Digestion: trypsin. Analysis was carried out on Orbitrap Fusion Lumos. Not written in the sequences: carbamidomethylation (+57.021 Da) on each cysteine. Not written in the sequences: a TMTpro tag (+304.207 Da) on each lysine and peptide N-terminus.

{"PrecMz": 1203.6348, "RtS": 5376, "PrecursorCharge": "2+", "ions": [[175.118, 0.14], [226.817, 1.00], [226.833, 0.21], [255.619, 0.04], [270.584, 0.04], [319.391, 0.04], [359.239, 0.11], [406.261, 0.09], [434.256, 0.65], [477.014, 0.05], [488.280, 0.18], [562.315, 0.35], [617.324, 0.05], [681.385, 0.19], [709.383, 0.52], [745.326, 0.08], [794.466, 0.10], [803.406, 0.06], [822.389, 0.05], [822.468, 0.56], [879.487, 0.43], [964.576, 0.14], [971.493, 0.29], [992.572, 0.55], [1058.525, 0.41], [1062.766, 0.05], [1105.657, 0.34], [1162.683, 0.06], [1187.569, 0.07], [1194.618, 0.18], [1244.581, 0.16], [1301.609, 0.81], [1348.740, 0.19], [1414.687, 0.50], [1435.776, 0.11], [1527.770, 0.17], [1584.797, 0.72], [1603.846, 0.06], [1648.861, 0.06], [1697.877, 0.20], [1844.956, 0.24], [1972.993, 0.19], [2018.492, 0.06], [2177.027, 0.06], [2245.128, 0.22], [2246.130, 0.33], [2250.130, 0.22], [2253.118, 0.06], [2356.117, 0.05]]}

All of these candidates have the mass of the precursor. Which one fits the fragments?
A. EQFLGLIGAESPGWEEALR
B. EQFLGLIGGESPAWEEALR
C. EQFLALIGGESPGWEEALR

Answer: B
Ion types: b and y; matched: 22 for A, 27 for B and 14 for C.

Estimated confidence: 0.99
Identified fragments:
| m/z | ion |
|---|---|
| 175.118 | y1 |
| 359.239 | y3 |
| 406.261 | a1 |
| 434.256 | b1 |
| 488.280 | y4 |
| 562.315 | b2 |
| 617.324 | y5 |
| 681.385 | a3 |
| 709.383 | b3 |
| 794.466 | a4 |
| 803.406 | y6 |
| 822.468 | b4 |
| 879.487 | b5 |
| 964.576 | a6 |
| 971.493 | y8 |
| 992.572 | b6 |
| 1058.525 | y9 |
| 1105.657 | b7 |
| 1162.683 | b8 |
| 1187.569 | y10 |
| 1194.618 | p-H2O++ |
| 1244.581 | y11 |
| 1301.609 | y12 |
| 1348.740 | b10 |
| 1414.687 | y13 |
| 1435.776 | b11 |
| 1527.770 | y14 |
| 1584.797 | y15 |
| 1603.846 | b13 |
| 1697.877 | y16 |
| 1844.956 | y17 |
| 1972.993 | y18 |